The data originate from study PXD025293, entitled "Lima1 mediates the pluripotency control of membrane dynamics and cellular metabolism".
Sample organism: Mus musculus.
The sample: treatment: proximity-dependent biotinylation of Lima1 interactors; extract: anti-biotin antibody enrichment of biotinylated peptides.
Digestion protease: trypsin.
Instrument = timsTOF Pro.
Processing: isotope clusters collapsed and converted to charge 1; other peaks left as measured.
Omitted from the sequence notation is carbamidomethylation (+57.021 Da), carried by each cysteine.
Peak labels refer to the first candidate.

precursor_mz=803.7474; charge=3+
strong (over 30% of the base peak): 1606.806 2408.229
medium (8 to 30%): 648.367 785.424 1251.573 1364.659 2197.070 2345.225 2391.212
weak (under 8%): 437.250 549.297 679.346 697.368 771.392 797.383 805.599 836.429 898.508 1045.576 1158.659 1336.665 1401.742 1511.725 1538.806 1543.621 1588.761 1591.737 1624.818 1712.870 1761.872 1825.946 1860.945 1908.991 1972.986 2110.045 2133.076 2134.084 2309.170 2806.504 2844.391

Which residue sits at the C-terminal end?
Residue: arginine (R).

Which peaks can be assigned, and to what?
549.297 -> y5+, 648.367 -> y6+ +V, 785.424 -> y7+ +H, 898.508 -> y8+ +L, 1045.576 -> y9+ +F, 1158.659 -> y10+ +I, 1401.742 -> y13+ +GGE, 1538.806 -> y14+ +H, 1712.870 -> y16+ +SS, 1825.946 -> y17+ +L, 1972.986 -> y18+ +M[Oxidation], 2110.045 -> y19+ +H, 2197.070 -> y20+ +S, 437.250 -> b4+, 697.368 -> b6+ +M[Oxidation]L, 1251.573 -> b12+, 1364.659 -> b13+ +I, 1511.725 -> b14+ +F, 1624.818 -> b15+ +L, 1761.872 -> b16+ +H, 1860.945 -> b17+ +V, 1908.991 -> y18-CH4SO+, 2133.076 -> y20-CH4SO+, 1606.806 -> b15-H2O+, 1336.665 -> a13+, 2134.084 -> y20-CH4SO+ isotope

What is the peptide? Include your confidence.
VISHM[Oxidation]LSSHGGEIFLHVLSSSR
Probability correct: 99%